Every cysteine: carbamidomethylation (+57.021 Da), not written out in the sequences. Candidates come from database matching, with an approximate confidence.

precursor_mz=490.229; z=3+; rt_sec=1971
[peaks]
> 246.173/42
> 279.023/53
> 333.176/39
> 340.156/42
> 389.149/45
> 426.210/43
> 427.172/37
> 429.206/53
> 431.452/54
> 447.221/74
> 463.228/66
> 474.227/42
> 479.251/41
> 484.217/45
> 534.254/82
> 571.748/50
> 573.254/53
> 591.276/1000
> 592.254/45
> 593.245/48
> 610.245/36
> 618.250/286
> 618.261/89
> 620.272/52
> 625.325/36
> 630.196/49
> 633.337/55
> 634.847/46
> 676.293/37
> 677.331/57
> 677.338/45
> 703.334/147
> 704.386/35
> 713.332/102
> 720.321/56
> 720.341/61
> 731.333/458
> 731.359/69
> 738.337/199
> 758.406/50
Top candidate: THTYDLFGSGGGEK, probability 99%
Molecular formula: C64H93N17O23
Calculated mass: 1467.6630 Da
Cleavages seen: 7 of 13
Protein match: Iron-sulfur cluster carrier protein (NEF87_003277, A0ABY6HVV8)
Protein positions: 226-239
Neutral mass: 1467.665 Da
Residues the ladder does not order: T1-T3, Y4-D5, G12-K14
Peak labels: 333.176: y3, 340.156: b3, 426.210: y9 2+, 429.206: y5-H2O, 447.221: y5, 484.217: parent-H2O 3+, 534.254: y6, 573.254: y7-H2O, 591.276: y7, 618.250: b5, 703.334: a6, 713.332: b6-H2O, 720.341: y8-H2O, 731.333: b6, 738.337: y8

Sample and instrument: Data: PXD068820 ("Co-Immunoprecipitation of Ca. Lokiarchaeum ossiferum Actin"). Species sampled: Candidatus Lokiarchaeum ossiferum. Sample details: material: formaldehyde-crosslinked cell lysate; treatment: anti-Lokiactin antibody pull-down; extract: immunoprecipitation, on-bead digest. Proteins were subjected to digestion with trypsin. MS used: timsTOF HT.